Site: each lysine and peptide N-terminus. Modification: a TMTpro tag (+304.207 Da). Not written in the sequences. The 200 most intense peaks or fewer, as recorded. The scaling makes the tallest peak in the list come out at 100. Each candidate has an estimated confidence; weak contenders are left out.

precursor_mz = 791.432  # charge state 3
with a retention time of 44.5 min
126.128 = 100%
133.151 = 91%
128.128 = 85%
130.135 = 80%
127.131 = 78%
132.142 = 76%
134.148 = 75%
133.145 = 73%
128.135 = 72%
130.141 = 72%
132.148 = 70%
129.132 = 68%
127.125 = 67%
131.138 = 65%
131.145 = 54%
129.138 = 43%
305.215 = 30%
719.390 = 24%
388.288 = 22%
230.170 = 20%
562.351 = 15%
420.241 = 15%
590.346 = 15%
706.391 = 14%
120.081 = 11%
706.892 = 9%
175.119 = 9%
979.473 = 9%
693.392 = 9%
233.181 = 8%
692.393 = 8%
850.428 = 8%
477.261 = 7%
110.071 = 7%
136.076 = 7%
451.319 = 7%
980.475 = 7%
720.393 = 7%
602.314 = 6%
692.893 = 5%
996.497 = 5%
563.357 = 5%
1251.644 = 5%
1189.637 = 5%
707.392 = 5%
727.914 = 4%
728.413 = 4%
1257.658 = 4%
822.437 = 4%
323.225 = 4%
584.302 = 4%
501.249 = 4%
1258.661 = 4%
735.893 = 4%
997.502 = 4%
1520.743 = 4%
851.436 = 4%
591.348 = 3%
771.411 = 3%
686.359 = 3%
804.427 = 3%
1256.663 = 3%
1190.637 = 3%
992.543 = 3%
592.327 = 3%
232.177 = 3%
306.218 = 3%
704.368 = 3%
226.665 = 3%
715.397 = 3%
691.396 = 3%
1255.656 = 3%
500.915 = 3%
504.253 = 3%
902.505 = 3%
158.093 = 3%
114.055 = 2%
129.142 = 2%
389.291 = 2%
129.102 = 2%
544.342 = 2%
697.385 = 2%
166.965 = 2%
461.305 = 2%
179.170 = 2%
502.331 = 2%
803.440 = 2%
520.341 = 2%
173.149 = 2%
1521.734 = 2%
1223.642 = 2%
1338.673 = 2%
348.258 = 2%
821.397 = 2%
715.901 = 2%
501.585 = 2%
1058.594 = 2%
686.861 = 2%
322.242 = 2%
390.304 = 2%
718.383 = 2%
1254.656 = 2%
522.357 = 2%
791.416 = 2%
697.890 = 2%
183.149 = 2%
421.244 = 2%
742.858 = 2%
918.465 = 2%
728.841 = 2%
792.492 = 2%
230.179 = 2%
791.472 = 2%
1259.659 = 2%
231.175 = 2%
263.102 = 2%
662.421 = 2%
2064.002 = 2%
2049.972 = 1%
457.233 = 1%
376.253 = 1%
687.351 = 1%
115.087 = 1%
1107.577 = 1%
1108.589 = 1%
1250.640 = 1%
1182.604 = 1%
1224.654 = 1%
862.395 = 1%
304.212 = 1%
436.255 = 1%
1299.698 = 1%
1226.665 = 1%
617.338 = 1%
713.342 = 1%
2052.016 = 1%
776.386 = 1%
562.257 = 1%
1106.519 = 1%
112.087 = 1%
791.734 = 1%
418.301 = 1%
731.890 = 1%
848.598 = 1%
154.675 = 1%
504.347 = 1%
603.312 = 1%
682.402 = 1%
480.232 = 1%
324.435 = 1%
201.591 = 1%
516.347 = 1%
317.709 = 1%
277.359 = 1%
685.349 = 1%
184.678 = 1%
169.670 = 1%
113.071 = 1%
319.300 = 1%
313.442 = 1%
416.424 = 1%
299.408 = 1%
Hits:
- KDSEDMGVVVSLGTGNR (confidence 0.90)
Mods: only the fixed ones | Elemental formula: C87[13C]14H172N24[15N]4O34S | Calculated monoisotopic mass: 2371.2663 Da | Bonds covered: 10 of 16 | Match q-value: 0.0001 | Taxon: Homo sapiens | Order taken from the database: K1-D2, S3-D5, G13-N16
Annotated peaks:
y1: 175.12
y5: 504.25
y6: 617.34
y7: 704.37
y8: 803.44
y9: 902.51
y11: 1058.59
y12: 1189.64
y15: 1520.74
b5++: 592.33
b7++: 686.36
b8++: 735.89
y1-NH3: 158.09
y7-NH3: 687.35
R-NH3 immonium: 112.09
whole tag: 305.22
tag reporter: 126.13
tag reporter: 127.13
tag reporter: 127.13
tag reporter: 128.13
tag reporter: 128.14
tag reporter: 129.13
tag reporter: 129.14
tag reporter: 129.14
tag reporter: 130.14
tag reporter: 130.14
tag reporter: 131.14
tag reporter: 131.15
tag reporter: 132.14
tag reporter: 132.15
tag reporter: 133.15
tag reporter: 133.15
tag reporter: 134.15
whole tag isotope: 306.22
b7++ isotope: 686.86
y12 isotope: 1190.64
y15 isotope: 1521.73

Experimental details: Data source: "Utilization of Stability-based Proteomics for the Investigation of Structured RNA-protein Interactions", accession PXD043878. Sampled organism(s): Homo sapiens. Experimental condition: strain: LNCaP; material: nuclear lysate. The digesting enzyme was trypsin. The fragmentation method was HCD, and the measurements were made on Orbitrap Exploris 480.